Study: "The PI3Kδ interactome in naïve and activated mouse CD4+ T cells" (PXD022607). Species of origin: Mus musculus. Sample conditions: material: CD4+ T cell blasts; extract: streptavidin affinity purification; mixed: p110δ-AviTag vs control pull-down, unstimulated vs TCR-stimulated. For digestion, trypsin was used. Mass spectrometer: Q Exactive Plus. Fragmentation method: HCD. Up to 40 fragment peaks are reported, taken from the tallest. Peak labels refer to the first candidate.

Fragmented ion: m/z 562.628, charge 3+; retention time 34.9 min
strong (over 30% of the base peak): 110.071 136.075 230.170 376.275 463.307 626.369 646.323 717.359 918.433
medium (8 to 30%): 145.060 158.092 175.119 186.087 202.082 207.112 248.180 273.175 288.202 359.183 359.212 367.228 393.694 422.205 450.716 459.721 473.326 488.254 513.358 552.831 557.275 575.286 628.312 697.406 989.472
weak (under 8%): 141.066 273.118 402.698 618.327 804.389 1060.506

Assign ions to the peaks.
376.275 y1; 463.307 y2; 626.369 y3; 697.406 y4; 359.212 b1; 488.254 b2; 575.286 b3; 646.323 b4; 717.359 b5; 804.389 b6; 918.433 b8; 989.472 b9; 1060.506 b10; 557.275 b3-H2O; 628.312 b4-H2O; 618.327 a4; 145.060 internal SG; 186.087 internal GGA; 202.082 internal SGG; 273.118 internal ASGG; 136.075 imm Y; 230.170 cleaved tag

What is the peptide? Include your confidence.
1) (tmt)-EESAASGGAAYSK(tmt) [99%]

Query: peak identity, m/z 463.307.
m/z 463.307: y2, the last 2 residues (SK), charge 1+.

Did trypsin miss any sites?
No missed sites.

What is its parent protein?
Thyroid hormone receptor-associated protein 3 (Thrap3, Q569Z6), residues 334 to 346.

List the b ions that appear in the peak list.
b1, b2, b3, b4, b5, b6, b8, b9 and b10.